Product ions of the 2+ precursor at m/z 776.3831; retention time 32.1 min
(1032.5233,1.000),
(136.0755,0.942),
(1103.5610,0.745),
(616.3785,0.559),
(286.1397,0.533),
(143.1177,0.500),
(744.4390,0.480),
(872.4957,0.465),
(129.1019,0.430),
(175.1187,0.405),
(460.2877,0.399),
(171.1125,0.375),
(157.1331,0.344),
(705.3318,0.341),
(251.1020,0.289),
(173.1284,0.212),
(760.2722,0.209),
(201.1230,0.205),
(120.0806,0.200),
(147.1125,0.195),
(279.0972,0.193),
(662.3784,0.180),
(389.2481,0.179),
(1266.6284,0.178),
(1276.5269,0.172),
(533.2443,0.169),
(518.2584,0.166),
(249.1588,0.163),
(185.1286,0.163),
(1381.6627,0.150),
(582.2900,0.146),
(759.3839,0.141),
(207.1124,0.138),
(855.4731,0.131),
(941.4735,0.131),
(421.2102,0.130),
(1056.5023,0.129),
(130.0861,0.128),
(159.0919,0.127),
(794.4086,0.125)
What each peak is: 175.1187 [y1 +R]; 389.2481 [y3 +TL]; 460.2877 [y4 +A]; 616.3785 [y6 +GV]; 744.4390 [y7 +Q]; 872.4957 [y8 +Q]; 1032.5233 [y9 +C[Carbamidomethyl]]; 1103.5610 [y10 +A]; 1266.6284 [y11 +Y]; 1381.6627 [y12 +D]; 171.1125 [b2 +GL]; 286.1397 [b3 +D]; 855.4731 [y8-17]; 143.1177 [a2]; 251.1020 [internal DY-28]; 279.0972 [internal DY]; 136.0755 [immonium Y]
Putative peptide: GLDYAC[Carbamidomethyl]QQGVATLR (99%)
Formula: C65H106N20O22S | Calculated monoisotopic mass: 1550.7511 Da | Error: +0.3 ppm | Explained intensity: 63% | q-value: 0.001 | Measured neutral mass: 1550.752 Da | Order not shown by the fragments: G1-L2, G9-V10, T12-L13

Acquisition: Digested with trypsin. Peptides were fragmented with HCD and the spectra were recorded on Q Exactive HF.